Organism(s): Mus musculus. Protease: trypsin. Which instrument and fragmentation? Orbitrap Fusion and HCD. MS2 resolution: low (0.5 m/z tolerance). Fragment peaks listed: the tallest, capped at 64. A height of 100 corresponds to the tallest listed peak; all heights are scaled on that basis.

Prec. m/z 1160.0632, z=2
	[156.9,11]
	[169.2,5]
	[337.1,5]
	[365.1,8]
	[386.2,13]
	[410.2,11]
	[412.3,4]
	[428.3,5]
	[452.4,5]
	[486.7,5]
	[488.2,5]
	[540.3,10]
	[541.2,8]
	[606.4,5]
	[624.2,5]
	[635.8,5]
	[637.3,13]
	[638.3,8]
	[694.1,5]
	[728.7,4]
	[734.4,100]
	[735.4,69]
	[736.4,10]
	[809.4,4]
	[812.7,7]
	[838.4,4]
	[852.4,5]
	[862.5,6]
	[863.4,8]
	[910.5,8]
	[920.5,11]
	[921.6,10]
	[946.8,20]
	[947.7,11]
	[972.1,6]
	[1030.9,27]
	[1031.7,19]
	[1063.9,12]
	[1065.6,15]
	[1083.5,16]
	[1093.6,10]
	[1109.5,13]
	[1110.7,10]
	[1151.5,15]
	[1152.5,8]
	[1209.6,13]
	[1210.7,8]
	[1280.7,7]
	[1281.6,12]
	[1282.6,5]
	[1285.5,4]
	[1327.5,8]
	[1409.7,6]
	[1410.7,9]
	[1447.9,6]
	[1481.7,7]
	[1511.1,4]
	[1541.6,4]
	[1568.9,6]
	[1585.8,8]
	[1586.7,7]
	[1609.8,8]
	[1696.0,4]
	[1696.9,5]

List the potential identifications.
TGTPAPVSQAEATSTGEPPPGPGGR (99%)

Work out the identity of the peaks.
m/z 386.2: y4
m/z 540.3: y6
m/z 637.3: y7
m/z 734.4: y8
m/z 863.4: y9
m/z 920.5: y10
m/z 1209.6: y13
m/z 1409.7: y15
m/z 946.8: y20++
m/z 1030.9: y22++
m/z 1109.5: y24++
m/z 428.3: b5
m/z 624.2: b7
m/z 910.5: b10
m/z 1585.8: b17
m/z 410.2: b5-H2O
m/z 606.4: b7-H2O
m/z 1093.6: b12-NH3
m/z 1281.6: b14-NH3
m/z 1210.7: y13 M+1
m/z 1282.6: b14-NH3 M+1
m/z 1586.7: b17 M+1

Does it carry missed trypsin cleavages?
Zero missed sites.

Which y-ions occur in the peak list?
y4, y6, y7, y8, y9, y10, y13, y15, y20, y22 and y24.